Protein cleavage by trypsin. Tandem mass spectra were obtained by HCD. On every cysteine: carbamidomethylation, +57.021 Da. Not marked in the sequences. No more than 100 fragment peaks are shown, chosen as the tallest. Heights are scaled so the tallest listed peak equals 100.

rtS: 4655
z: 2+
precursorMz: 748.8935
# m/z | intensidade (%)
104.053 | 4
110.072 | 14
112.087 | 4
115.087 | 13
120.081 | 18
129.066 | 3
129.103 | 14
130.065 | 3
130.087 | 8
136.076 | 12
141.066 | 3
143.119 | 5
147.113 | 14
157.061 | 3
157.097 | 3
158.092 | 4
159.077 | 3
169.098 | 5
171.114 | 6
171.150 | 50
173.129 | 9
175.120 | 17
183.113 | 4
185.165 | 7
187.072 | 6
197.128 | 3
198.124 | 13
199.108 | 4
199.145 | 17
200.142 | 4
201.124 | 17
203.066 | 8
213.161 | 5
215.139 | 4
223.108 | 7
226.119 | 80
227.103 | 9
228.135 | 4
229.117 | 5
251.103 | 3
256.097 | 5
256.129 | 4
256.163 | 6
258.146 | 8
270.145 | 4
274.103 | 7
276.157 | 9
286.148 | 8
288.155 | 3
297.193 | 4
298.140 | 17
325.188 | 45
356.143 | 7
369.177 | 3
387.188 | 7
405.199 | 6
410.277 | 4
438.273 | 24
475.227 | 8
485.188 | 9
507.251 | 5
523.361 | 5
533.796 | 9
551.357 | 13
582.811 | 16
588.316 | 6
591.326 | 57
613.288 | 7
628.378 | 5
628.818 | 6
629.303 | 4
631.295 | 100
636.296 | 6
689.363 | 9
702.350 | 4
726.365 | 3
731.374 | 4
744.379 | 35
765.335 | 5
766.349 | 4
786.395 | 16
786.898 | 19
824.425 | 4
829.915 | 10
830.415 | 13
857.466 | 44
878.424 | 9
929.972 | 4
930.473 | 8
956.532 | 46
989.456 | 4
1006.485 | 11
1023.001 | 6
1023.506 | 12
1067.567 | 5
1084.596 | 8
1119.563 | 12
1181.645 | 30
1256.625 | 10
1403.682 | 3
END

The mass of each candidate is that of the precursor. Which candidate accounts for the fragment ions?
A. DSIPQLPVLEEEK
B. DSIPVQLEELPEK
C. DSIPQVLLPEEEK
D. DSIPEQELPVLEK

Choice C (DSIPQVLLPEEEK).

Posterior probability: 0.99
Labelled peaks: 147.11 y1 | 276.16 y2 | 405.20 y3 | 631.30 y5 | 744.38 y6 | 857.47 y7 | 956.53 y8 | 1084.60 y9 | 1181.65 y10 | 591.33 y10++ | 203.07 b2 | 129.10 y1-H2O | 130.09 y1-NH3 | 258.15 y2-H2O | 387.19 y3-H2O | 613.29 y5-H2O | 726.37 y6-H2O | 1067.57 y9-NH3 | 533.80 y9-H2O++ | 582.81 y10-NH3++ | 298.14 b3-H2O | 288.16 a3 | 325.19 int. PQV | 438.27 int. IPQV | 485.19 int. PEEE | 551.36 int. PQVLL